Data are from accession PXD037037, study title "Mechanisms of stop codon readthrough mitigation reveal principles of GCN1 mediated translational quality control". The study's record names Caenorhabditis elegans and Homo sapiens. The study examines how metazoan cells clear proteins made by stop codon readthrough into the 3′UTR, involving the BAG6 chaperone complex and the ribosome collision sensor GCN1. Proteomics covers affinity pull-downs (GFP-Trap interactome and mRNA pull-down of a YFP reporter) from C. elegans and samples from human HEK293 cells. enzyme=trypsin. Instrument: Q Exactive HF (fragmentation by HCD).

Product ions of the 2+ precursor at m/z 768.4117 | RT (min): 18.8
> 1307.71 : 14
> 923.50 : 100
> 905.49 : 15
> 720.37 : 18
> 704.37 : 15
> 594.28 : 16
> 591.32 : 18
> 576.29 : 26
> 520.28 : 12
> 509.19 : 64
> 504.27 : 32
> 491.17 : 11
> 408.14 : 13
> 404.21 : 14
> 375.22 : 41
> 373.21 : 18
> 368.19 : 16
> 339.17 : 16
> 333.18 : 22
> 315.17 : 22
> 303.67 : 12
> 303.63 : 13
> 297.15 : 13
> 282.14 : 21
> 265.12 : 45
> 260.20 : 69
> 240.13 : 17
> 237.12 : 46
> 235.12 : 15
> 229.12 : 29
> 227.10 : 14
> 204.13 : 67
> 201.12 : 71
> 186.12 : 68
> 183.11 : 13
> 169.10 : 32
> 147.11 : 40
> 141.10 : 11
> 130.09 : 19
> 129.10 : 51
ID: EVAGAK(cam)PHITAAEGK
ID confidence: 0.75
Labelled peaks: y1-H2O (129.10) | y1-NH3 (130.09) | y1 (147.11) | y2-H2O (186.12) | a2 (201.12) | y2 (204.13) | b2 (229.12) | internal-PH (235.12) | b3-H2O (282.14) | y3-H2O (315.17) | y3 (333.18) | b4-H2O (339.17) | y4 (404.21) | y6 (576.29) | internal-PHITAA (591.32) | y9-H2O (905.49) | y9 (923.50) | y13 (1307.71)